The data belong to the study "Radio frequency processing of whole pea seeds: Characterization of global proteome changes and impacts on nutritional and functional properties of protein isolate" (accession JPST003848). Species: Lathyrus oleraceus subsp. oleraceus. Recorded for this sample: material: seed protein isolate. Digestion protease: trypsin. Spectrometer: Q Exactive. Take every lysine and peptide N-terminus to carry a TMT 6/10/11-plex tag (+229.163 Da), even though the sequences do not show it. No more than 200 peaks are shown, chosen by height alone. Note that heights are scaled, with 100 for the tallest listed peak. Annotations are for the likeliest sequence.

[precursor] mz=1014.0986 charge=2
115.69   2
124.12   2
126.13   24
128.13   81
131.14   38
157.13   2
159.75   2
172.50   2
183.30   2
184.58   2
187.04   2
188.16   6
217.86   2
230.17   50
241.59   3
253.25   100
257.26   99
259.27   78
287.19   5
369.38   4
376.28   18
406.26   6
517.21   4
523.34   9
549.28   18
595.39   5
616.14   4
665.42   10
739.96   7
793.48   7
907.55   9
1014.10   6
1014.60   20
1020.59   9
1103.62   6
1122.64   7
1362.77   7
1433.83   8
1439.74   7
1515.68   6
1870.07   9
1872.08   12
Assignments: 376.28 y1, 523.34 y2, 665.42 y4, 793.48 y5, 739.96 y9²⁺, 287.19 b1, 549.28 b3, 1020.59 b5, 1362.77 b8, 1433.83 b9, 1103.62 b6-H2O, 406.26 a2, 1014.10 parent²⁺, 230.17 whole tag, 126.13 reporter, 128.13 reporter, 131.14 reporter
Candidates, best first:
1) GFDKNTIQAAFK [0.99]
Mods: only the fixed ones
Molecular formula: C85[13C]12H154N19[15N]3O24
Monoisotopic mass: 2026.1820 Da
Mass error: +0.3 ppm
Cleavages seen: 8 of 11
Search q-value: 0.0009